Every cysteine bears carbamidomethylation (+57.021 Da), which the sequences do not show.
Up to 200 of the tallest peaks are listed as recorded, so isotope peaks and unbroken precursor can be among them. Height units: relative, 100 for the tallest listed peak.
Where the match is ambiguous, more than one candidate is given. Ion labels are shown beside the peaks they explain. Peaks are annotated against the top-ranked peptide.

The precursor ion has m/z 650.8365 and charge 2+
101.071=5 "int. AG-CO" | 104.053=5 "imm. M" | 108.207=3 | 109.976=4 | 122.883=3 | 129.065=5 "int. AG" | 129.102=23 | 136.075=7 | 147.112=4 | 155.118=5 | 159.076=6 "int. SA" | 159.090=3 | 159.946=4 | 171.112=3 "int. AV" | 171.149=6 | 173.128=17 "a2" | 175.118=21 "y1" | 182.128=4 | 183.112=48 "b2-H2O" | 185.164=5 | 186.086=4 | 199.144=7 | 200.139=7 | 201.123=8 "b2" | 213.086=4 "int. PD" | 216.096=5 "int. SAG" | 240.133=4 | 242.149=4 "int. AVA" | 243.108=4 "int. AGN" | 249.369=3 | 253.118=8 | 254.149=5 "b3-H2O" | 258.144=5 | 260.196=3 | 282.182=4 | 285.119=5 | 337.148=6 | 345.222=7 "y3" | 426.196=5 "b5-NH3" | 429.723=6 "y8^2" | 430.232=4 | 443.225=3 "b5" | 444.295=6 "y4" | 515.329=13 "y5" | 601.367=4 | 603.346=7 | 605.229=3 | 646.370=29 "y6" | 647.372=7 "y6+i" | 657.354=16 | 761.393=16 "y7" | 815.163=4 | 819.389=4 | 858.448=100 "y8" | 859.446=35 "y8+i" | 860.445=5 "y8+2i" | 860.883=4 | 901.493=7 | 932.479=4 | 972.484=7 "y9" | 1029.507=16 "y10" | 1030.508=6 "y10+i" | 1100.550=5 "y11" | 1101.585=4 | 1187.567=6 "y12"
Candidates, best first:
1. LSAGNPDMAVAVR | 0.99
Mods: none; Chemical formula: C54H93N17O18S; Precursor mass error: -1.6 ppm; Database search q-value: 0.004; Observed mass: 1299.658 Da; Residues whose order the peaks leave open: A11-V12

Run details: The peptides come from proteins digested with trypsin. Acquired on Q Exactive.